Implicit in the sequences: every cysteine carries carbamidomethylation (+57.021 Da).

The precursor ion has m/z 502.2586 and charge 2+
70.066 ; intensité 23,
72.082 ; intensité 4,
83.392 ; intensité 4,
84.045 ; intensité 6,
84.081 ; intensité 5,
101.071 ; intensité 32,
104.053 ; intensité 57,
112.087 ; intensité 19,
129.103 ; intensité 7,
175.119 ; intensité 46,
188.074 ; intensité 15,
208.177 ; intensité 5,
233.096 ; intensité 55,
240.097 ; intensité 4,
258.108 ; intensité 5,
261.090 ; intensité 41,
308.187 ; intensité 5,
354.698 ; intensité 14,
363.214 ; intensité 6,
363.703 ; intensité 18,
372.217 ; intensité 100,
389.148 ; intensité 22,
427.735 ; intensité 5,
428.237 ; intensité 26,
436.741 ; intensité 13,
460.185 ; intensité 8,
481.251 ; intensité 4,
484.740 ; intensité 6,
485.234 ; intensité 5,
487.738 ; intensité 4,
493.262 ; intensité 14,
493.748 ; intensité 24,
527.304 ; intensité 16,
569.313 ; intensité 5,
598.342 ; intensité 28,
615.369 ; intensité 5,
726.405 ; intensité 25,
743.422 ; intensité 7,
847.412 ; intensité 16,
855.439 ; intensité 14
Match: MEQAVNRR (prob. 0.99)
Modified residues: none
Mass error: -0.2 ppm
Explained intensity: 81%
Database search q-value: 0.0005
Residues the ladder does not order: V5-R7
Identified fragments: immonium V = 72.082 | immonium E-H2O = 84.045 | immonium Q = 101.071 | immonium M = 104.053 | immonium R-NH3 = 112.087 | y1 = 175.119 | a2 = 233.096 | int(EQ-H2O) = 240.097 | int(EQ) = 258.108 | b2 = 261.090 | y5++ = 308.187 | y6-NH3++ = 363.703 | y6++ = 372.217 | b3 = 389.148 | y7-H2O++ = 427.735 | y3-NH3 = 428.237 | y7++ = 436.741 | b4 = 460.185 | prec-NH3++ = 493.748 | y4-NH3 = 527.304 | y5-NH3 = 598.342 | y5 = 615.369 | y6-NH3 = 726.405 | y6 = 743.422 | y7-NH3 = 855.439

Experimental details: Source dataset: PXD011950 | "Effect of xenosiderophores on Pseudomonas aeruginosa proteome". The sample analysed here came from Pseudomonas aeruginosa PAO1. Digestion: trypsin. Note that the instrument was Q Exactive.